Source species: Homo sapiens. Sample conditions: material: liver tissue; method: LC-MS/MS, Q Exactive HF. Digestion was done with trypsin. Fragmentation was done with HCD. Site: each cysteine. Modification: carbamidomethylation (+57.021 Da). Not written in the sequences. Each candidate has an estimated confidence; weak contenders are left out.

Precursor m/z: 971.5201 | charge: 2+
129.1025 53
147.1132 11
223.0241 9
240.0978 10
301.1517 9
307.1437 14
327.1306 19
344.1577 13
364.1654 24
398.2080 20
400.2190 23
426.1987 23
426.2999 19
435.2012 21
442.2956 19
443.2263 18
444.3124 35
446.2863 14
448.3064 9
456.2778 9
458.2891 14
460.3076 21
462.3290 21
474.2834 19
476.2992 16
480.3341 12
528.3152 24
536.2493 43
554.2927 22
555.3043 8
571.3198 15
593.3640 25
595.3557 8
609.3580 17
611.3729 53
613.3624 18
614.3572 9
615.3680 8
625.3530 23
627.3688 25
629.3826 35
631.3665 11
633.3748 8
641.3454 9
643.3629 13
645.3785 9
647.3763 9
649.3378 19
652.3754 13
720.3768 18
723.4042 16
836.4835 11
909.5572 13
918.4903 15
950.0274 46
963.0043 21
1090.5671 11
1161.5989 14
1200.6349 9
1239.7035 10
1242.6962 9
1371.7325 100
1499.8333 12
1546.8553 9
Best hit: (carb)-KGDVKPLAEQIAITAGCK
Probability correct: 90%
Modified residues: carbamylation on the N-terminus
Molecular formula: C83H144N24O27S
Share of listed intensity explained: 42%
Bonds covered: 13 of 17
Peak annotations: 1371.7325 y(13); 129.1025 y(1)-H2O; 536.2493 y(5); 364.1654 y(3); 400.2190 internal GDVK; 426.1987 b(4)-NH3; 554.2927 b(5)-NH3; 963.0043 precursor-NH3 2+; 435.2012 y(4); 327.1306 b(3)-NH3; 649.3378 y(6); 720.3768 y(7); 443.2263 b(4); 571.3198 b(5); 1161.5989 y(11); 307.1437 y(2); 344.1577 b(3); 1499.8333 y(14); 1090.5671 y(10); 147.1132 y(1); 555.3043 b(10) 2+